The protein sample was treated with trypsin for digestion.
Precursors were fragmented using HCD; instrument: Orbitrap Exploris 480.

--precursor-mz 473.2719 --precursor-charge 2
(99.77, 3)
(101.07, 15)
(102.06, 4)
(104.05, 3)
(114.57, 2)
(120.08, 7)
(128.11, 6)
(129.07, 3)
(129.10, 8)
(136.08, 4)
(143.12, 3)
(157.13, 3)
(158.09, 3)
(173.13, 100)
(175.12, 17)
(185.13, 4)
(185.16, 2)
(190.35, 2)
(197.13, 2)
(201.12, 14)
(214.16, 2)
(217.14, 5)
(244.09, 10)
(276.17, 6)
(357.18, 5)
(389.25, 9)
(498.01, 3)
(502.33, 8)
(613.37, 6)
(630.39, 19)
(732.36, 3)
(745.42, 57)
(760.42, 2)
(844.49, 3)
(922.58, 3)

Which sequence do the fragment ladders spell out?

With a charge of 2+, the precursor at m/z 473.2719 amounts to 944.529 Da as a neutral molecule.

For the y series, read from the C-terminus and start from water plus a proton (19.018):
y1 175.12: +156.10 = R
y2 276.17: +101.05 = T
y3 389.25: +113.08 = L/I
y4 502.33: +113.08 = L/I
y5 630.39: +128.06 = Q
y6 745.42: +115.03 = D
y7 844.49: +99.07 = V
From the last y ion to the intact peptide (MH+): 101.05 = T

The peptide in the match is TVDQLITR, at 944.529 Da by calculation. The steps do not tell L from I, so the letters chosen there are not shown by the ladders.

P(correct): 99%
What each peak is:
- 101.07: imm Q
- 158.09: y1-17
- 173.13: a2
- 175.12: y1
- 201.12: b2
- 244.09: internal-DQ
- 276.17: y2
- 357.18: internal-DQL
- 389.25: y3
- 502.33: y4
- 613.37: y5-17
- 630.39: y5
- 745.42: y6
- 844.49: y7